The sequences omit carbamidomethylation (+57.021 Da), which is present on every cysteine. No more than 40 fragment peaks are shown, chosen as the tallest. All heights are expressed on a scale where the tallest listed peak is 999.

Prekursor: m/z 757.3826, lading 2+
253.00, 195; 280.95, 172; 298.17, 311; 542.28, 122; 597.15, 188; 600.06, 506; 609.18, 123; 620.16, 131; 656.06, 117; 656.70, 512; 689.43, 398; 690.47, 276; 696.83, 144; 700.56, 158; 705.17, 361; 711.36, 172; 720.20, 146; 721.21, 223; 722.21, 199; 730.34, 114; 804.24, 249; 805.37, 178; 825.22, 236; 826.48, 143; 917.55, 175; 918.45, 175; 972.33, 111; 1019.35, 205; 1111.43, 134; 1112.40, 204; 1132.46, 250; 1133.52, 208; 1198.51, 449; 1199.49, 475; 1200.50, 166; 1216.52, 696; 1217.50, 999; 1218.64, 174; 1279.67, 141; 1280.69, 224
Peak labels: 597.15 = y5 | 825.22 = y7 | 972.33 = y8 | 1216.52 = y10 | 298.17 = b3 | 542.28 = b5 | 689.43 = b6 | 804.24 = b7 | 917.55 = b8 | 1132.46 = b10 | 1279.67 = b11 | 1199.49 = y10-17 | 1133.52 = b10 isotope | 1200.50 = y10-17 isotope
Candidate sequences:
1. ALLPFFDLTNFES [0.99]
Modified residues: none
Elemental formula: C73H104N14O21
Calculated monoisotopic mass: 1512.7500 Da
Share of listed intensity explained: 37%
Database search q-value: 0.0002
Protein match: Histidine biosynthesis bifunctional protein his7 (his7, O59667)
Observed mass: 1512.751 Da
Residues the ladder does not order: A1-L3, P4-F5, T9-N10, E12-S13

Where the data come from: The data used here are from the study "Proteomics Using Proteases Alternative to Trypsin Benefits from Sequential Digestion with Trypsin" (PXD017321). Species of origin: Schizosaccharomyces pombe OY26. Conditions of this sample: strain: oy26; material: whole cell lysate; extract: in-gel digest with AspN. Digested with Asp-N. Fragmentation was carried out by CID, with LTQ Orbitrap Elite as the instrument. Fragment m/z values are accurate only to about 0.5.